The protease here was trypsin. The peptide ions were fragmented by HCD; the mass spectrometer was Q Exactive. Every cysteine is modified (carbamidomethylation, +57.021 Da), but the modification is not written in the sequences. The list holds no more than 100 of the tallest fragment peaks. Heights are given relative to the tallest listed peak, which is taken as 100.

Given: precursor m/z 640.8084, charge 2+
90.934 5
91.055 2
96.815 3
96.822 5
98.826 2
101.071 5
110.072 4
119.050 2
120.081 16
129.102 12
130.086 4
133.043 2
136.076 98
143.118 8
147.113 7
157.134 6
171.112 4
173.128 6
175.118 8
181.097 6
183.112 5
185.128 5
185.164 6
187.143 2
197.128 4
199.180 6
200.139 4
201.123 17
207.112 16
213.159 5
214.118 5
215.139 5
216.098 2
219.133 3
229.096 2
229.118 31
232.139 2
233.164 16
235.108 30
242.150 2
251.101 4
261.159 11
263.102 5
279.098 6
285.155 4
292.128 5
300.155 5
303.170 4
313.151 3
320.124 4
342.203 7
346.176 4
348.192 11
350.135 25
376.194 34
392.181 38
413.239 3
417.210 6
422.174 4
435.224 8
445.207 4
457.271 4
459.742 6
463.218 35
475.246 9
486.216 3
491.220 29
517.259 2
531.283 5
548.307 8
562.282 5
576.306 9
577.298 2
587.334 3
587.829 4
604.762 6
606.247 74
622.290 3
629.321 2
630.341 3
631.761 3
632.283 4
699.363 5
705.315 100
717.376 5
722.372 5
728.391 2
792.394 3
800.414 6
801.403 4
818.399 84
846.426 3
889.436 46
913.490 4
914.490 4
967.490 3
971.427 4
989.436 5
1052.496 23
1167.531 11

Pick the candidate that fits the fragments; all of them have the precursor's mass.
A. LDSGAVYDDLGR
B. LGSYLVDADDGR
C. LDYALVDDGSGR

C

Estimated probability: 99%
What each peak is:
| m/z | ion |
|---|---|
| 136.076 | immonium Y |
| 157.134 | AL-28 internal |
| 175.118 | y1 |
| 185.128 | AL internal |
| 185.164 | LV-28 internal |
| 201.123 | a2 |
| 207.112 | YA-28 internal |
| 213.159 | LV internal |
| 229.118 | b2 |
| 232.139 | y2 |
| 235.108 | YA internal |
| 251.101 | DY-28 internal |
| 279.098 | DY internal |
| 348.192 | YAL internal |
| 350.135 | DYA internal |
| 376.194 | y4 |
| 392.181 | b3 |
| 435.224 | a4 |
| 445.207 | b4-18 |
| 463.218 | b4 |
| 491.220 | y5 |
| 548.307 | a5 |
| 576.306 | b5 |
| 606.247 | y6 |
| 705.315 | y7 |
| 818.399 | y8 |
| 889.436 | y9 |
| 1052.496 | y10 |
| 1167.531 | y11 |